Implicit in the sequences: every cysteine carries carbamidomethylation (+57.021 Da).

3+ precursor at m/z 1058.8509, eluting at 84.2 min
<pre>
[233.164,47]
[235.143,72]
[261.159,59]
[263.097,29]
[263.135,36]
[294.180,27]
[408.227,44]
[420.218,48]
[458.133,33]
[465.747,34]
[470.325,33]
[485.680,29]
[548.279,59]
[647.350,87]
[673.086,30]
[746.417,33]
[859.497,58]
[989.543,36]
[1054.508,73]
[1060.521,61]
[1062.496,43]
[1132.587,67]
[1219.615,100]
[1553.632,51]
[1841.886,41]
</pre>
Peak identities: 235.143 a(2), 263.135 b(2), 420.218 y(4), 548.279 y(5), 647.350 y(6), 746.417 y(7), 859.497 y(8), 1132.587 y(11), 1219.615 y(12), 1841.886 y(18)
Possible peptides:
1. YVWSATKPEGTLTEGGMFSGSEIVVQSGTR	fairly high, 90%
Chemical formula: C139H216N36O47S
Calculated mass: 3173.5339 Da
Error: -1.0 ppm
Share of listed intensity explained: 49%
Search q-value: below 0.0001
From protein: DUF3047 domain-containing protein (NITMOv2_3649, A0A0K2GGH3)
Protein's organism: Nitrospira moscoviensis
Measured neutral mass: 3173.531 Da
Order not fixed by the main ion series: Y1-V2, W3-L12, T13-F18, G20-E22, S27-R30

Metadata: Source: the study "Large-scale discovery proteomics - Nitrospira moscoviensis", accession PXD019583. The biological material was derived from Nitrospira moscoviensis. The sample: run type: fraction series; strain: M-1; genome: NZ_CP011801.1; material: cells; medium: NOB mineral salts medium with nitrite; setting: membrane bioreactor, steady state; extract: soluble protein fraction, high pH reversed-phase fractionated; fraction: high pH fraction 8. Peptides were generated by digestion with trypsin. Instrument: Q Exactive.